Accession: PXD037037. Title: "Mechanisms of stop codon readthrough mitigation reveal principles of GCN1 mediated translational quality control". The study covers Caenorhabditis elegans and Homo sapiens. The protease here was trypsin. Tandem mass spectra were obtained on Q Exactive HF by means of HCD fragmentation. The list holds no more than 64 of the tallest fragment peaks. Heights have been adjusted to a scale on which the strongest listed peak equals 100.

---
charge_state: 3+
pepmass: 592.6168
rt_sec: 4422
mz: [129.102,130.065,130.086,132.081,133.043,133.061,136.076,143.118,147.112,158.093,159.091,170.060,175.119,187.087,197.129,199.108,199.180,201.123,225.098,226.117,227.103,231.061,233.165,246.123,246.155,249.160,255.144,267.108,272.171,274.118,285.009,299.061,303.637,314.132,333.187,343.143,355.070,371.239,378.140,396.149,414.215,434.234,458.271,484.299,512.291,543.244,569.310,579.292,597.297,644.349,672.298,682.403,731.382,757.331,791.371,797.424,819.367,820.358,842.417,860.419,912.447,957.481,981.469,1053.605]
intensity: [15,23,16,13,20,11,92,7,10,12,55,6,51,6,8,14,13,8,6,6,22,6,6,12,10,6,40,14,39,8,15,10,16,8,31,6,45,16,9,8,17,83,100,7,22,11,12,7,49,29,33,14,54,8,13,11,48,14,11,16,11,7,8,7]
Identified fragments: 175.119 (y(1)); 272.171 (y(2)); 371.239 (y(3)); 458.271 (y(4)); 644.349 (y(5)); 731.382 (y(6)); 860.419 (y(7)); 957.481 (y(8)); 414.215 (b(3)); 672.298 (b(5)); 819.367 (b(6)); 158.093 (y(1)-NH3); 255.144 (y(2)-NH3); 842.417 (y(7)-H2O); 249.160 (a(2)); 791.371 (a(6)); 197.129 (int. VP); 199.108 (int. PE-CO); 227.103 (int. PE); 246.123 (int. SW-CO); 267.108 (int. HE); 274.118 (int. SW); 314.132 (int. PES); 378.140 (int. HEE-H2O); 396.149 (int. HEE); 136.076 (imm(Y)); 159.091 (imm(W))
Best match: YLHEEFPESWSVPR (high)
PTMs: none
Formula: C83H114N20O24
Precursor mass error: -1.6 ppm
Matched intensity: 57%
Measured neutral mass: 1774.829 Da